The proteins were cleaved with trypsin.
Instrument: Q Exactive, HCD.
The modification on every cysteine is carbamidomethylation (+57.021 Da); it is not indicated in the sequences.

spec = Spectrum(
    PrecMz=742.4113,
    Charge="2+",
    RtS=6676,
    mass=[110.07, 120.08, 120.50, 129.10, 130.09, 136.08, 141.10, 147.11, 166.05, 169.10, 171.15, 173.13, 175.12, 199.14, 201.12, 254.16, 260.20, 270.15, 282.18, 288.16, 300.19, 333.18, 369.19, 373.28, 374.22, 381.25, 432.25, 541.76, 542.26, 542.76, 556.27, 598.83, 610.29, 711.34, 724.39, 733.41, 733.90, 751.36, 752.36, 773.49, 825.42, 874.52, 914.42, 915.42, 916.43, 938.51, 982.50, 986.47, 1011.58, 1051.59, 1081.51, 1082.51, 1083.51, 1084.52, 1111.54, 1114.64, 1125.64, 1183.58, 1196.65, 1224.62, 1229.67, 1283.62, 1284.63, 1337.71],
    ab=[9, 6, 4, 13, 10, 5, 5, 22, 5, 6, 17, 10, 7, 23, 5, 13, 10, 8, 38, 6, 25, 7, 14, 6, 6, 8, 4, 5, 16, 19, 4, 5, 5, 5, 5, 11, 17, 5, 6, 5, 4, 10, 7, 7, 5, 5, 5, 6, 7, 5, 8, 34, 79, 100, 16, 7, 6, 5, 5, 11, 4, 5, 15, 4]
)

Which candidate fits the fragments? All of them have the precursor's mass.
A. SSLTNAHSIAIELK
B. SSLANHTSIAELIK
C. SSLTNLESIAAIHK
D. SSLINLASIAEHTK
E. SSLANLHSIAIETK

B (SSLANHTSIAELIK). The counts of b and y ions that match are 10 for A, 17 for B, 5 for C, 5 for D and 7 for E.

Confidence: 0.99
Peak annotations: 110.07 immonium H, 129.10 y1-H2O, 130.09 y1-NH3, 147.11 y1, 260.20 y2, 270.15 b3-H2O, 288.16 b3, 373.28 y3, 556.27 b11²⁺, 598.83 y11²⁺, 610.29 b6, 711.34 b7, 733.41 precursor-H2O²⁺, 733.90 precursor-NH3²⁺, 773.49 y7, 874.52 y8, 982.50 b10, 1011.58 y9, 1111.54 b11, 1125.64 y10, 1196.65 y11, 1224.62 b12, 1337.71 b13